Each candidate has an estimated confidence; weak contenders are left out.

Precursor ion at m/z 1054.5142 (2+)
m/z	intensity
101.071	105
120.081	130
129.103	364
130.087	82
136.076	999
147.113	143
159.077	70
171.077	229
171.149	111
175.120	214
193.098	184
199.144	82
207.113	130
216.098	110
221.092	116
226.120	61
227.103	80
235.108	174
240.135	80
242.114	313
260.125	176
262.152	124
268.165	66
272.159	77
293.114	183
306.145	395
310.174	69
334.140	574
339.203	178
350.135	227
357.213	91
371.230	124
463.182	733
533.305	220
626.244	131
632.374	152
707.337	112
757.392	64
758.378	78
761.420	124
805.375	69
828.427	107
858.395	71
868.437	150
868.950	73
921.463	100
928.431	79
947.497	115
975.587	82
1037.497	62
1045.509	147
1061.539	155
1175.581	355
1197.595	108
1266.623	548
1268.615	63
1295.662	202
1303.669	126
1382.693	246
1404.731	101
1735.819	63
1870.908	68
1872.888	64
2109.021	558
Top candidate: TSALSDETKNNWEVSALSR
Estimated confidence: 99%
Modified residues: none
Intensity explained: 26%
Cleavages seen: 12 of 18
From protein: DNA-dependent protein kinase catalytic subunit (PRKDC, P78527)
Neutral mass: 2107.014 Da
Residues the ladder does not order: T1-A3, S5-E7, S15-L17
Fragment matches: 1175.581 is y10 | 242.114 is b3-H2O | 171.077 is b2-H2O | 533.305 is y5 | 175.120 is y1 | 260.125 is b3 | 1061.539 is y9 | 632.374 is y6 | 1045.509 is precursor-H2O++ | 1303.669 is y11 | 761.420 is y7 | 262.152 is y2 | 371.230 is internal VSAL | 947.497 is y8 | 1404.731 is y12 | 758.378 is y13-H2O++ | 272.159 is internal SAL | 858.395 is b16-H2O++ | 1735.819 is y15

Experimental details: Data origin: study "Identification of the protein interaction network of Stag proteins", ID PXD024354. The sample originates from Homo sapiens. Sample conditions: strain: HCT116 RAD21-mAID-mClover OsTIR1; material: chromatin-bound protein immunoprecipitate. Digestion of the proteins employed trypsin. Mass spectrometer used: Q Exactive. Fragment peaks have been charge-reduced to 1+ wherever their charge could be determined.